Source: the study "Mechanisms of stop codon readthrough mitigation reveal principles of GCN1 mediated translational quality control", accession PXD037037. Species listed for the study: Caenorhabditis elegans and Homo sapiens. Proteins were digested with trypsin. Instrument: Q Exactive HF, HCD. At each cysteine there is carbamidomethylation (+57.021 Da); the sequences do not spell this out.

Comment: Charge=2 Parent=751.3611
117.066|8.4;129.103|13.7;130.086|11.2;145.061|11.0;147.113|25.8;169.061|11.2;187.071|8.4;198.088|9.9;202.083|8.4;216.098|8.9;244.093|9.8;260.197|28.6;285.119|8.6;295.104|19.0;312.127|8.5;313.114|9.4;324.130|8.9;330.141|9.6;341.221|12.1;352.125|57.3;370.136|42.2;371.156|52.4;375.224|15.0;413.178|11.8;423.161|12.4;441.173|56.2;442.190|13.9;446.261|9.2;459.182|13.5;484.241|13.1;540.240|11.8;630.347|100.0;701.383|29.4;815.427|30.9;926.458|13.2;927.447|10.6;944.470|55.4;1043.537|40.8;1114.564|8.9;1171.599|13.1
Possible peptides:
* EGGSGAVENAPSADIK, probability 0.99
Elemental formula: C61H100N18O26
Calculated mass: 1500.7056 Da
Neutral mass: 1500.708 Da
Fragment assignments: 117.066 int GS-CO, 129.103 y1-H2O+, 130.086 y1-NH3+, 145.061 int GS, 147.113 y1+, 169.061 b2-H2O+, 187.071 b2+, 202.083 int GGS, 216.098 a3+, 244.093 b3+, 260.197 y2+, 313.114 b4-H2O+, 370.136 b5-H2O+, 371.156 int PSAD, 375.224 y3+, 441.173 b6-H2O+, 446.261 y4+, 459.182 b6+, 484.241 int PSADI, 540.240 b7-H2O+, 630.347 y6+, 701.383 y7+, 815.427 y8+, 926.458 y9-H2O+, 927.447 y9-NH3+, 944.470 y9+, 1043.537 y10+, 1171.599 y12+